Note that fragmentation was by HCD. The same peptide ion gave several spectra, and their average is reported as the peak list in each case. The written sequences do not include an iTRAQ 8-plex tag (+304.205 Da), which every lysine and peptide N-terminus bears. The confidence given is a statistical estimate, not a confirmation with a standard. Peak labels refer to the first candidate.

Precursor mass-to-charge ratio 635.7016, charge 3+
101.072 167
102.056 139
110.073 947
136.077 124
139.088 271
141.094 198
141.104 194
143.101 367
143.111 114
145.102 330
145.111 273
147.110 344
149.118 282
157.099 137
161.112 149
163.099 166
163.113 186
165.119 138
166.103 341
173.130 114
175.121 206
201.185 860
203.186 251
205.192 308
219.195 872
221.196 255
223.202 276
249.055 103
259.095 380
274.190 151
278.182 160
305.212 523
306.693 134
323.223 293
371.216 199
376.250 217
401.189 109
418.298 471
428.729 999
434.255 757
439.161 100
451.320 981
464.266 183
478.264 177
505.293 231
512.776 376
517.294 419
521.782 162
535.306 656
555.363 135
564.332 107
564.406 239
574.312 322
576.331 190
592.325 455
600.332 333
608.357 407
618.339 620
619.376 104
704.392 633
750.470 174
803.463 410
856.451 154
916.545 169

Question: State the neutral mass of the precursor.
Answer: 1904.083 Da [(m/z − 1.00728) × 3].

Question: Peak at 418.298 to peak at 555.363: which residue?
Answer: The gap amounts to 137.065; the matching residue is histidine (H) at residue mass 137.059.

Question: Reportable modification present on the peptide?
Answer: No, nothing to report.

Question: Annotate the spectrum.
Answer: Imm-E at 102.056 | Imm-H at 110.073 | y2-NH3++ at 274.190 | b2++ at 278.182 | tag ion at 305.212 | b3++ at 306.693 | b4++ at 371.216 | b1 at 418.298 | b5++ at 428.729 | int(HGED) at 439.161 | y1 at 451.320 | b6++ at 478.264 | b7-H2O++ at 512.776 | b7++ at 521.782 | b2 at 555.363 | y2 at 564.406 | y4 at 750.470 | b5 at 856.451

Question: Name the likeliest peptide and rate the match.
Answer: LHGEDVSLDALK
Match probability: 99%
Other contenders: nothing close

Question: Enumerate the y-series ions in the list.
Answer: y1, y2 and y4.